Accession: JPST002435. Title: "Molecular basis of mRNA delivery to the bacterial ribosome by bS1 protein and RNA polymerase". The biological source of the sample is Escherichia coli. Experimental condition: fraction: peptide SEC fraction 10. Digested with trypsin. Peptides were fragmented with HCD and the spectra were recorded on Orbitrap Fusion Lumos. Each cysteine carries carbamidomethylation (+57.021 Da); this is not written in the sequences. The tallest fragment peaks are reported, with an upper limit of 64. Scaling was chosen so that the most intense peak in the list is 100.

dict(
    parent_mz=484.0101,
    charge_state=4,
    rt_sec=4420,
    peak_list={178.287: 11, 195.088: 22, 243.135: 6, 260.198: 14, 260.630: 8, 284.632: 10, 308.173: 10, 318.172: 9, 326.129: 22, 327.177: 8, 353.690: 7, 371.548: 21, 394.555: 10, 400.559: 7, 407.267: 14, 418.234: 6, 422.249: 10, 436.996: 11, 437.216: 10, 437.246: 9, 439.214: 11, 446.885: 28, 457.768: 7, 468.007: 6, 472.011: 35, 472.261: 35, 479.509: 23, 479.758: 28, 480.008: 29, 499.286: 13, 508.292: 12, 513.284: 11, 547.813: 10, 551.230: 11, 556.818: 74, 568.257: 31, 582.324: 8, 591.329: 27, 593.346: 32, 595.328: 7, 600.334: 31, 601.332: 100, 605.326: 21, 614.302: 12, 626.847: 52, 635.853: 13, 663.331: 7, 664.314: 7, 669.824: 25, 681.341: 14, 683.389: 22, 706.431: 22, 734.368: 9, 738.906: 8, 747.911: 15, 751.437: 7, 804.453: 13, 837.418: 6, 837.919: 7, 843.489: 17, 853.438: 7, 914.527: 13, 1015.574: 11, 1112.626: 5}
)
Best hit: MGHIELAS(-18.01)PTAHIWFLK
How sure: likely, 80%
Competing matches: anything else, unlikely, 20%
Observed mass: 1932.011 Da
Ion assignments: 601.332 = y16 3+ | 556.818 = y9 2+ | 626.847 = y11 2+ | 593.346 = y4 | 568.257 = b5 | 480.008 = p-NH3 4+ 13C | 479.758 = p-NH3 4+ | 591.329 = y10 2+ | 479.509 = p-H2O 4+ | 326.129 = b3 | 706.431 = y5 | 683.389 = y12 2+ | 195.088 = int. GH | 371.548 = y9 3+ | 843.489 = y6 | 747.911 = y13 2+ | 681.341 = b6 | 407.267 = y3 | 260.198 = y2 | 804.453 = y14 2+ | 499.286 = y8-H2O 2+ | 914.527 = y7 | 614.302 = b12 2+ | 508.292 = y8 2+ | 439.214 = b4 | 1015.574 = y8 | 436.996 = y15 4+ | 284.632 = b5 2+ | 422.249 = y6 2+ | 437.216 = int. GHIE | 394.555 = y10 3+ | 308.173 = int. GHI | 547.813 = y9-H2O 2+ | 437.246 = y15 4+ 13C | 734.368 = b7-H2O | 738.906 = y13-H2O 2+ | 582.324 = y15 3+ | 457.768 = y7 2+ | 837.919 = b15 2+ 13C | 663.331 = b6-H2O | 837.418 = b15 2+ | 243.135 = int. IE | 418.234 = y11 3+ | 1112.626 = y9